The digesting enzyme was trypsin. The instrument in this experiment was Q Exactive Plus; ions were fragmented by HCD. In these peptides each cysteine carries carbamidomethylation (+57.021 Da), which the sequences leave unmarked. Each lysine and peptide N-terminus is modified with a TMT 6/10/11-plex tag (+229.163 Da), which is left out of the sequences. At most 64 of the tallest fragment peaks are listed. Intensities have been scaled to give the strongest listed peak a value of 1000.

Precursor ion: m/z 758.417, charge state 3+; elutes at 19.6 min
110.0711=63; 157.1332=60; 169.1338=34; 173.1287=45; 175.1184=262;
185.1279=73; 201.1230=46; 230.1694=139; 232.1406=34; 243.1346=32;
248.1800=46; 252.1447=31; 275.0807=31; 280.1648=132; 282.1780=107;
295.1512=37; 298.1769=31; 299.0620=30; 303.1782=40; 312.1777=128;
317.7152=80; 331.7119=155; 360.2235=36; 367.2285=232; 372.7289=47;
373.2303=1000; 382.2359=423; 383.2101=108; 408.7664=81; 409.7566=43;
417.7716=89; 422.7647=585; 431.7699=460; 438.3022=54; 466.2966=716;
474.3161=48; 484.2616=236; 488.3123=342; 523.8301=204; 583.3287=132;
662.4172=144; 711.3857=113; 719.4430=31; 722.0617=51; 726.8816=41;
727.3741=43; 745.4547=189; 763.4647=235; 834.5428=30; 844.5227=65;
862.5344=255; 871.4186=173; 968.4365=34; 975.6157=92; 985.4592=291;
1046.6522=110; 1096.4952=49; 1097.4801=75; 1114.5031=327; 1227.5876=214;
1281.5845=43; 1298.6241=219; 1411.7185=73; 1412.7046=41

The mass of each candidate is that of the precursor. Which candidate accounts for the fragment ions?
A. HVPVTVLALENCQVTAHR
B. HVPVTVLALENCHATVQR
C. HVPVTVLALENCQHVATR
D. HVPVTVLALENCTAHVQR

Option A. Matched ions (b and y): 25 for A, 22 for B, 22 for C and 22 for D.

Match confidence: secure
Peak assignments:
- b5-H2O++, 373.2303
- b2, 466.2966
- b6-H2O++, 422.7647
- b6++, 431.7699
- b5++, 382.2359
- b7++, 488.3123
- y9, 1114.5031
- y8, 985.4592
- y1, 175.1184
- b6, 862.5344
- y4, 484.2616
- b5, 763.4647
- b1, 367.2285
- y11, 1298.6241
- y10, 1227.5876
- b8++, 523.8301
- b5-H2O, 745.4547
- y7, 871.4186
- b4++, 331.7119
- b4, 662.4172
- cleaved tag, 230.1694
- int. PVT-H2O, 280.1648
- y5, 583.3287
- y2, 312.1777
- y6, 711.3857
- b8, 1046.6522
- y3, 383.2101
- b3++, 282.1780
- b7, 975.6157
- y9-NH3, 1097.4801
- y12, 1411.7185
- int. LA, 185.1279
- b6-H2O, 844.5227
- immonium H, 110.0711
- int. LA-CO, 157.1332
- a2, 438.3022
- y9-H2O, 1096.4952
- int. VT, 201.1230
- int. VT-CO, 173.1287
- y2-NH3, 295.1512
- y8-NH3, 968.4365
- int. LE, 243.1346
- int. NC, 275.0807
- int. PVT, 298.1769
- a6, 834.5428